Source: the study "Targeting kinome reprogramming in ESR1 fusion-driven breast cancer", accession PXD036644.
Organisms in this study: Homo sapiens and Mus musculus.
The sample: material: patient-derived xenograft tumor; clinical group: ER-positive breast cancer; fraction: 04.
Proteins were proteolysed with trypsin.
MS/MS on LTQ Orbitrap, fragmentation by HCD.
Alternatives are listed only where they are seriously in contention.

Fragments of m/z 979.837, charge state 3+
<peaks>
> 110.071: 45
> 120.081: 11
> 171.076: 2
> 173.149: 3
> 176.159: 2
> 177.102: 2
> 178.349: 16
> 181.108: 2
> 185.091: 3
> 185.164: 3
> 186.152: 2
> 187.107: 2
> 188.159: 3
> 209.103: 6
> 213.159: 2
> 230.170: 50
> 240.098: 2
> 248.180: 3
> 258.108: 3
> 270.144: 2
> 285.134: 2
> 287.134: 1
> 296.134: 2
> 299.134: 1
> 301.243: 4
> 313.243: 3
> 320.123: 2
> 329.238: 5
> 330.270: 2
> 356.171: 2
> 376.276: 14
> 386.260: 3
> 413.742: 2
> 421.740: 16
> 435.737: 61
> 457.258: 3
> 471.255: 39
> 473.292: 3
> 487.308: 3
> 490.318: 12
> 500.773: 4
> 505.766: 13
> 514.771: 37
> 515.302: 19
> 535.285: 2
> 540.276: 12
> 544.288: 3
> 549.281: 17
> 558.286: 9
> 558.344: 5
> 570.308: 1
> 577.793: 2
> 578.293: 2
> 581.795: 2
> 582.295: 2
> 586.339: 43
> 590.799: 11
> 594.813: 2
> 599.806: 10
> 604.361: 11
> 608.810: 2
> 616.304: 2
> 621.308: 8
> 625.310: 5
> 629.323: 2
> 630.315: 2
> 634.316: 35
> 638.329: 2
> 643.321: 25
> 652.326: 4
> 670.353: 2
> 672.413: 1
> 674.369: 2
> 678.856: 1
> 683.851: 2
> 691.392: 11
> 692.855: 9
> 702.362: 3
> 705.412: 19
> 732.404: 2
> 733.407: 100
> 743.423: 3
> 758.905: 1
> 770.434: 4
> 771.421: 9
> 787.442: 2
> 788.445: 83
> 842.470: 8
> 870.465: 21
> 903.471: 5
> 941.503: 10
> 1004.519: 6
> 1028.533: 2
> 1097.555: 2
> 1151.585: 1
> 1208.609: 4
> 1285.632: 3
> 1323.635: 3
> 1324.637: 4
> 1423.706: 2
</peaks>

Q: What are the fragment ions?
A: y1 +K[+229.1629] 376.276, y2 +N 490.318, y3 +N 604.361, y4 +S 691.392, y5 +P 788.445, y6 +D 903.471, y7 +T 1004.519, y8 +F 1151.585, y9 +G 1208.609, y10 +D 1323.635, b1 +[+229.1629]-V 329.238, b2 +G 386.260, b3 +E 515.302, b4 +A 586.339, b5 +F 733.407, b6 +H 870.465, b6++ 435.737, b7 +A 941.503, b7++ 471.255, b8 +S 1028.533, b8++ 514.771, b9++ +S 558.286, b10++ +T 608.810, b11++ +S 652.326, y2-NH3 473.292, y4-NH3 674.369, y5-H2O 770.434, y5-NH3 771.421, b8-H2O++ 505.766, b9-H2O 1097.555, b9-H2O++ 549.281, b10-H2O++ 599.806, b11-H2O 1285.632, b11-H2O++ 643.321, b12-H2O++ 692.855, a1 301.243, a3 487.308, a4 558.344, a5 705.412, a6 842.470, internal HA-CO 181.108, internal PS 185.091, internal VL-CO 185.164, internal SV 187.107, internal HA 209.103, internal VL 213.159, internal GEA-H2O 240.098, internal GEA 258.108, internal FH 285.134, internal HAS 296.134, internal PSN 299.134, internal DGF 320.123, internal AFH 356.171, immonium H 110.071, immonium F 120.081, intact tag 230.170, y10 isotope 1324.637

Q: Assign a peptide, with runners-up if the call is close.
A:
- [+229.1629]-VGEAFHASSTSVLVDGFTDPSNNK[+229.1629] - 99%